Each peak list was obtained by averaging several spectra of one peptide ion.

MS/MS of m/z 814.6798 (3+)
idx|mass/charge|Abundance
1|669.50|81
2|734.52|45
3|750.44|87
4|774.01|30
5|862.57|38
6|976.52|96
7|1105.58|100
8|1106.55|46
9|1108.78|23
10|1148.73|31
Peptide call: VS[Phospho]NMEMHSNNIENISNC[Carbamidomethyl]IQK
Match probability: 35%
Could also be: VSNMEMHS[Phospho]NNIENISNC[Carbamidomethyl]IQK - 20%
Peak annotations (best match):
669.50 → b11++
862.57 → y7
976.52 → y8
1105.58 → y9
1106.55 → y9 13C
1148.73 → b19++

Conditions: The sample was taken from Plasmodium falciparum. Fragment ions were generated by CID. MS2 resolution: low (0.5 m/z tolerance).